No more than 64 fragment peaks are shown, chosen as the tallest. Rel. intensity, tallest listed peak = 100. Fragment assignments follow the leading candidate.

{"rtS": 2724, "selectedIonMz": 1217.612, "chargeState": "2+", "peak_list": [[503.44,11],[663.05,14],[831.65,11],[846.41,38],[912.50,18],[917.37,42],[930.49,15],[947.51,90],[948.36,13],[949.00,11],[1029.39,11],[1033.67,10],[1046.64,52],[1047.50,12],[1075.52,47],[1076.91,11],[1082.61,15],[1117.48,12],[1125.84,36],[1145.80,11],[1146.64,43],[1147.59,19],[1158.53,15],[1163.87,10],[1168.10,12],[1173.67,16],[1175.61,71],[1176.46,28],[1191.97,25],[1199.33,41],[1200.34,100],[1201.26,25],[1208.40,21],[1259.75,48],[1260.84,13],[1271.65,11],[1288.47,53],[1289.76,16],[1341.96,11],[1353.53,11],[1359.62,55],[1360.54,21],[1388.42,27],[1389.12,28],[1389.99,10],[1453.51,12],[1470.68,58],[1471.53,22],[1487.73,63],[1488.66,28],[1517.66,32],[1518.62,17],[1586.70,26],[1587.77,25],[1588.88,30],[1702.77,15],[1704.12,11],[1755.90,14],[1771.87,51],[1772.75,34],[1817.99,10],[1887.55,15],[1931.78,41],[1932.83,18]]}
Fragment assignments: 503.44: y4, 846.41: y7, 917.37: y8, 1046.64: y9, 1175.61: y10, 1288.47: y11, 1359.62: y12, 1487.73: y13, 1586.70: y14, 1771.87: y15, 1125.84: y19++, 947.51: b8, 1075.52: b9, 1146.64: b10, 1259.75: b11, 1517.66: b13, 1588.88: b14, 1702.77: b15, 1931.78: b17, 1029.39: y9-NH3, 1158.53: y10-NH3, 1271.65: y11-NH3, 930.49: b8-NH3, 1208.40: precursor-H2O++, 948.36: b8 M+1, 1147.59: b10 M+1, 1176.46: y10 M+1, 1260.84: b11 M+1, 1360.54: y12 M+1, 1488.66: y13 M+1, 1518.62: b13 M+1, 1587.77: y14 M+1, 1772.75: y15 M+1, 1932.83: b17 M+1
Hits:
#1 LASYLDK(cam)VQALEEANNDLENK (moderate)
#2 LASYLD(cam)KVQALEEANNDLENK (very low)
Localization is not certain.
Source protein: Keratin, type I cytoskeletal 9 (KRT9, P35527); Protein's organism: Homo sapiens; Observed mass: 2433.209 Da

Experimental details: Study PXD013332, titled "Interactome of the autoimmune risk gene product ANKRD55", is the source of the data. Species of origin: Homo sapiens. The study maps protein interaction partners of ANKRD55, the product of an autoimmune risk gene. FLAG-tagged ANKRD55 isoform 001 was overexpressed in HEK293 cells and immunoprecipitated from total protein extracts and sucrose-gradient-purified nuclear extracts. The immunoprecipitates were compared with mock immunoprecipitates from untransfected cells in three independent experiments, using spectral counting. Experimental condition: strain: HEK293; material: cells; genotype: overexpression of FLAG-ANKRD55 isoform 001; extract: nuclear extract, FLAG immunoprecipitate; method: nanoLC-MS/MS, LTQ Orbitrap XL, DDA CID. Cleaved with trypsin. The peptide ions were fragmented by CID. Low-resolution MS/MS; allow 0.5 m/z on fragment masses.